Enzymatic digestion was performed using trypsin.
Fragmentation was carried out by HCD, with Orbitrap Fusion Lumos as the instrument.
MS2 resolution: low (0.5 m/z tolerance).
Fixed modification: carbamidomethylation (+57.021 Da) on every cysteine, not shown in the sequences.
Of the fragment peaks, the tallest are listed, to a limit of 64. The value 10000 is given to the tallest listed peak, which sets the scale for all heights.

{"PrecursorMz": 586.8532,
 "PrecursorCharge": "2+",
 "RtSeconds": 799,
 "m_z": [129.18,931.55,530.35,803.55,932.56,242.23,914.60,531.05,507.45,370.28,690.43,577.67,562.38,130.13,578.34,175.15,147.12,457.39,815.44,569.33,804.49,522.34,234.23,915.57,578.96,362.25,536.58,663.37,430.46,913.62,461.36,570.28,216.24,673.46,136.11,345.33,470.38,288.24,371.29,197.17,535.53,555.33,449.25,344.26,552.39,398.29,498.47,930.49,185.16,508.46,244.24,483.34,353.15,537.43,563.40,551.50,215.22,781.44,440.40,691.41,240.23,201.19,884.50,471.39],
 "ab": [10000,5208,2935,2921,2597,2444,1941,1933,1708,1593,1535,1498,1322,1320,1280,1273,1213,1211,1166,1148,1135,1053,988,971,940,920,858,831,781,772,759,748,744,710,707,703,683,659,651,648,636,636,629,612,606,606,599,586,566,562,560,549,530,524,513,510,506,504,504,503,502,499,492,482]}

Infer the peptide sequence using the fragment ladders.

The precursor is at m/z 586.8532, its charge is 2+, and its neutral mass is 1171.692 Da.

Series: y; read from: C-terminus; start: water plus a proton (19.018):
y1 147.12: +128.10 = K/Q
y2 234.23: +87.11 = S
y3 362.25: +128.02 = K/Q
y4 461.36: +99.11 = V
y5 562.38: +101.02 = T
y6 690.43: +128.05 = K/Q
y7 803.55: +113.12 = L/I
y8 931.55: +128.00 = K/Q
MH+ minus the last y ion: 241.15 = possibly K/Q + L/I (order not shown)

Series: b; read from: N-terminus; start: a proton (1.007):
b2 242.23: +241.22 = possibly K/Q + L/I (order not shown)
b3 370.28: +128.05 = K/Q
b4 483.34: +113.06 = L/I

The steps fix <gap 241.22>(K/Q)L(K/Q)TV(K/Q)S(K/Q), where a mass stands for residues that they leave open. Any L could be I.

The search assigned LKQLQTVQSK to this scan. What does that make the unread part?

LK accounts for the 241.22 gap (calc. 241.179).
Calculated mass 1171.692 Da; observed 1171.692 Da.

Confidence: 99%
Peaks accounted for:
* 129.18 = y1-H2O
* 931.55 = y8
* 530.35 = y9++
* 803.55 = y7
* 932.56 = y8 M+1
* 242.23 = b2
* 914.60 = y8-NH3
* 370.28 = b3
* 690.43 = y6
* 562.38 = y5
* 147.12 = y1
* 457.39 = y8-H2O++
* 804.49 = y7 M+1
* 234.23 = y2
* 915.57 = y8-NH3 M+1
* 362.25 = y3
* 913.62 = y8-H2O
* 461.36 = y4
* 216.24 = y2-H2O
* 673.46 = y6-NH3
* 344.26 = y3-H2O
* 483.34 = b4
* 563.40 = y5 M+1
* 691.41 = y6 M+1